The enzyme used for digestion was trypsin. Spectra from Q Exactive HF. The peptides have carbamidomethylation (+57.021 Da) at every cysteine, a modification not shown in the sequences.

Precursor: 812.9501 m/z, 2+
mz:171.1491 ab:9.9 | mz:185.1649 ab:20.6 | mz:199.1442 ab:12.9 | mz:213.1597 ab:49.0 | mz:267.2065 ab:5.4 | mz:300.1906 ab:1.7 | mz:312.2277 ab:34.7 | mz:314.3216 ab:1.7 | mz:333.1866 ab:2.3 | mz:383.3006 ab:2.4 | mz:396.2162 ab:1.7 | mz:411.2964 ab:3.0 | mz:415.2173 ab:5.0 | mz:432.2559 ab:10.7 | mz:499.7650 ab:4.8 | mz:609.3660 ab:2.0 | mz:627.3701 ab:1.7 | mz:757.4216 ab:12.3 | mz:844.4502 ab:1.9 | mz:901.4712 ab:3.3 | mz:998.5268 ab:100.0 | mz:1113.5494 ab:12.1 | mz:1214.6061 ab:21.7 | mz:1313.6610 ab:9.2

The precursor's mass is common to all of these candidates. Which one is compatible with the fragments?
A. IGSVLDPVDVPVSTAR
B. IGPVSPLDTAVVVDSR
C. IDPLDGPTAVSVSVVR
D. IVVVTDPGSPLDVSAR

It's D: IVVVTDPGSPLDVSAR. Matched b and y ions: 1 for A, 0 for B, 0 for C and 14 for D.

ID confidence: confident
Assigned peaks:
- y3+, 333.1866
- y4+, 432.2559
- y7+, 757.4216
- y8+, 844.4502
- y9+, 901.4712
- y10+, 998.5268
- y10++, 499.7650
- y11+, 1113.5494
- y12+, 1214.6061
- y13+, 1313.6610
- b2+, 213.1597
- b3+, 312.2277
- b4+, 411.2964
- b6+, 627.3701
- b6-H2O+, 609.3660
- a2+, 185.1649
- a4+, 383.3006
- int(VV-CO), 171.1491
- int(VV), 199.1442
- int(VVT), 300.1906
- int(VVTD), 415.2173